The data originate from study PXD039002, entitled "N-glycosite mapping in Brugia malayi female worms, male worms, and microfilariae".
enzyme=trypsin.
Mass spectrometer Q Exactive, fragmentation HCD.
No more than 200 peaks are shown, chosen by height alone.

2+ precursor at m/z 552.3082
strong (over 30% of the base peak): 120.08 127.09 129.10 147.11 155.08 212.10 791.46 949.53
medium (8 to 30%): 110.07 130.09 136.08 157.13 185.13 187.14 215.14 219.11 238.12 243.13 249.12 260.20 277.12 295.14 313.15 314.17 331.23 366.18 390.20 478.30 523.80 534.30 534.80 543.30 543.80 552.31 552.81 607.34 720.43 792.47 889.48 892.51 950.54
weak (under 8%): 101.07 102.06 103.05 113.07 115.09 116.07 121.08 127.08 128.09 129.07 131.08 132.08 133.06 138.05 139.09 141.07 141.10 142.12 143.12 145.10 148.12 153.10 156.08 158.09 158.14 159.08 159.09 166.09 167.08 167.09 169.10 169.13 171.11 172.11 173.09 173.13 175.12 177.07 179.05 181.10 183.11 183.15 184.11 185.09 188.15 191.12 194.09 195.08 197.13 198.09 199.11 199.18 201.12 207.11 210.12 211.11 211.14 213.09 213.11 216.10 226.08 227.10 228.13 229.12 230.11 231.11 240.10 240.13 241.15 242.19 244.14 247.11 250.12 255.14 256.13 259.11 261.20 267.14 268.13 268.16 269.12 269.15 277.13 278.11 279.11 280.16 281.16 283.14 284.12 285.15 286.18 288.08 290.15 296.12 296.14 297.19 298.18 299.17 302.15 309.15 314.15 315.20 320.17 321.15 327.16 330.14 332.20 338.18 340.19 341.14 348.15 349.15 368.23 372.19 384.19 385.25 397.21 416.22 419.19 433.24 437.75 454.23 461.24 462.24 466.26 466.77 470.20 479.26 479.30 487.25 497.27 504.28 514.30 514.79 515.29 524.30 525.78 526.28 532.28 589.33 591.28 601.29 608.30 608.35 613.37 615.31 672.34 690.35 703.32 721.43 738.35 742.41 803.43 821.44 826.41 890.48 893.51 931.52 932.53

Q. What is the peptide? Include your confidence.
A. GPGTALEFALK 99%

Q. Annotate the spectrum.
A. y(1) +K (147.11); y(2) +L (260.20); y(3) +A (331.23); y(4) +F (478.30); y(5) +E (607.34); y(6) +L (720.43); y(7) +A (791.46); y(8) +T (892.51); y(9) +G (949.53); y(10)²⁺ +P (523.80); b(2) +GP (155.08); b(3) +G (212.10); b(4) +T (313.15); b(5) +A (384.19); b(6) +L (497.27); y(1)-H2O (129.10); y(1)-NH3 (130.09); y(2)-H2O (242.19); y(5)-H2O (589.33); y(8)-H2O²⁺ (437.75); y(9)-H2O (931.52); y(9)-H2O²⁺ (466.26); y(10)-H2O²⁺ (514.79); b(3)-H2O (194.09); b(4)-H2O (295.14); b(5)-H2O (366.18); b(6)-H2O (479.26); b(7)-H2O (608.30); b(9)-H2O (826.41); a(2) (127.09); a(3) (184.11); a(4) (285.15); parent-H2O²⁺ (543.30); parent²⁺ (552.31); GT-CO internal (131.08); GT-H2O internal (141.07); TA-CO internal (145.10); AL-CO internal (157.13); GT internal (159.08); TA internal (173.09); AL internal (185.13); FA-CO internal (191.12); LE-CO internal (215.14); FA internal (219.11); GTA internal (230.11); PGT-H2O internal (238.12); LE internal (243.13); EF-CO internal (249.12); PGT internal (256.13); EF-H2O internal (259.11); TAL-H2O internal (268.16); EF internal (277.12); TAL internal (286.18); ALE internal (314.17); PGTA internal (327.16); EFA-H2O internal (330.14); FAL internal (332.20); EFA internal (348.15); LEF-H2O internal (372.19); LEF internal (390.20); ALEF internal (461.24); Imm-E (102.06); Imm-F (120.08); Imm-F 13C (121.08); a(2) 13C (128.09); y(1) 13C (148.12); b(2) 13C (156.08); AL-CO internal 13C (158.14); b(3) 13C (213.11); LE internal 13C (244.14); y(2) 13C (261.20); b(4)-H2O 13C (296.14); b(4) 13C (314.15); ALEF internal 13C (462.24); y(9)-H2O²⁺ 13C (466.77); y(4) 13C (479.30); y(10)-H2O²⁺ 13C (515.29); y(10)²⁺ 13C (524.30); parent-H2O²⁺ 13C (543.80); parent²⁺ 13C (552.81); y(5) 13C (608.35); y(6) 13C (721.43); y(7) 13C (792.47); y(8) 13C (893.51); y(9)-H2O 13C (932.53); y(9) 13C (950.54)

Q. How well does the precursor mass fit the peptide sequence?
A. That is an error of -0.4 ppm, since the calculated m/z is 552.3084.

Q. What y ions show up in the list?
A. y1, y2, y3, y4, y5, y6, y7, y8, y9 and y10.

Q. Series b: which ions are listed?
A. b2, b3, b4, b5 and b6.